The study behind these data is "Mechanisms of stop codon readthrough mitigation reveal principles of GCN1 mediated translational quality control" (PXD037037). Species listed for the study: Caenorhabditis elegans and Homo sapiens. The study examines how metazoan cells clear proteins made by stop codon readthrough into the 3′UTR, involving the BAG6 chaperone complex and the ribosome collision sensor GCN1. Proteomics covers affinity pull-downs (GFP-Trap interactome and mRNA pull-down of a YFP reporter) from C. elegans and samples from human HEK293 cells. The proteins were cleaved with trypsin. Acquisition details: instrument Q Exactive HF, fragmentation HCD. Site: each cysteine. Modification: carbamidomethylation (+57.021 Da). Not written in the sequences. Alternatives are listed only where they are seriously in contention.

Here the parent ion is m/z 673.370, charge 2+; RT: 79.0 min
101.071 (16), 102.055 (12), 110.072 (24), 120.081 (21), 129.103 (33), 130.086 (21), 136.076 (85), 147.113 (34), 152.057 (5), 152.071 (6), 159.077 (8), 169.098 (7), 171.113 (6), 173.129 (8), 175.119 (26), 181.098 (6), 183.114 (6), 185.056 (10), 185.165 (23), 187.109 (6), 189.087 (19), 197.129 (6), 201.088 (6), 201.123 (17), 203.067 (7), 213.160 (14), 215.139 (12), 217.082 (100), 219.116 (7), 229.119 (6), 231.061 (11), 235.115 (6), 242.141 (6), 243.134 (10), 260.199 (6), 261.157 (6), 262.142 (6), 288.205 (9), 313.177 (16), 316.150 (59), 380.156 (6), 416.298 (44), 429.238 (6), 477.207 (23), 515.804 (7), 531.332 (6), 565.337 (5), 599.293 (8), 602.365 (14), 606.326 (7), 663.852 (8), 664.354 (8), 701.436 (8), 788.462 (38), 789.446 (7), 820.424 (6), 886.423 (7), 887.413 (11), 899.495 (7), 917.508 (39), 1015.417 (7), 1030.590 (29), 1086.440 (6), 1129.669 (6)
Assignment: SEVLESVADIRK (99%)
Monoisotopic mass: 1344.7249 Da | Share of listed intensity explained: 59% | Protein match: DUF19 domain-containing protein (CELE_Y57G11B.5, O18224) | Species: Caenorhabditis elegans | Precursor neutral mass: 1344.725 Da
Peaks accounted for: 102.055 E immonium | 129.103 y1-H2O | 130.086 y1-NH3 | 147.113 y1 | 169.098 internal SV-H2O | 171.113 internal VA | 185.165 internal VL-CO | 187.109 internal SV | 189.087 a2 | 201.123 internal EV-CO | 213.160 internal VL | 215.139 internal LE-CO | 217.082 b2 | 229.119 internal EV | 243.134 internal LE | 316.150 b3 | 416.298 y3 | 429.238 b4 | 515.804 y9^2 | 531.332 y4 | 565.337 y10^2 | 602.365 y5 | 664.354 prec-H2O^2 | 701.436 y6 | 788.462 y7 | 899.495 y8-H2O | 917.508 y8 | 1030.590 y9 | 1129.669 y10